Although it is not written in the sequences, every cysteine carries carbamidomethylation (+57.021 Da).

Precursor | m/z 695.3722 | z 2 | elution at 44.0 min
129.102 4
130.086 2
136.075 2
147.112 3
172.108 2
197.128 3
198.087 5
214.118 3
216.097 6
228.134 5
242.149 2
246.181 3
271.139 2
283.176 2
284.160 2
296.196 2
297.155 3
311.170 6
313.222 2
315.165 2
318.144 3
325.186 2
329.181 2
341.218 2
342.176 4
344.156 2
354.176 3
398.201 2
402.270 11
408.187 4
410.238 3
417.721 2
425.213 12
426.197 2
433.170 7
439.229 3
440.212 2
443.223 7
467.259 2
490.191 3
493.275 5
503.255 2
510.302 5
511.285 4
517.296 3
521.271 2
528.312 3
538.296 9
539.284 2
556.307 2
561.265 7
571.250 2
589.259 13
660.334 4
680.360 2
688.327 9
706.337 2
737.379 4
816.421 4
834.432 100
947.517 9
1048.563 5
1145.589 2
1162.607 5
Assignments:
147.112 → y1 +K
246.181 → y2 +V
402.270 → y4 +GV
517.296 → y5 +D
680.360 → y6 +Y
737.379 → y7 +G
834.432 → y8 +P
417.721 → y8 2+
947.517 → y9 +I
1048.563 → y10 +T
1162.607 → y11 +N
228.134 → b3 +AGV
342.176 → b4 +N
443.223 → b5 +T
556.307 → b6 +I
129.102 → y1-H2O
130.086 → y1-NH3
816.421 → y8-H2O
1145.589 → y11-NH3
425.213 → b5-H2O
426.197 → b5-NH3
538.296 → b6-H2O
539.284 → b6-NH3
528.312 → a6
198.087 → NT-H2O internal
214.118 → VN internal
216.097 → NT internal
271.139 → GVN internal
297.155 → VNT-H2O internal
311.170 → NTI-H2O internal
315.165 → VNT internal
318.144 → PGY internal
329.181 → NTI internal
433.170 → PGYD internal
490.191 → PGYDG internal
589.259 → PGYDGV internal
136.075 → imm. Y
Peptide: AGVNTIPGYDGVVK (near certain, 99%)
Modifications: none; Elemental formula: C62H100N16O20; Precursor mass error: -0.1 ppm; Backbone bonds with an ion: 10 of 13; Protein: Propionyl-CoA carboxylase alpha chain, mitochondrial (LOC116286391, A0A6P8GWY6); Order not shown by the fragments: A1-V3, G11-V12

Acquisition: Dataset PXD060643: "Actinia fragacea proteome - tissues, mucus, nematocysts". The sample under study is from Actinia fragacea. Conditions of this sample: material: nematocysts; extract: SDT buffer protein extract, trypsin digest. The digesting enzyme was trypsin. Instrument used: Q Exactive HF.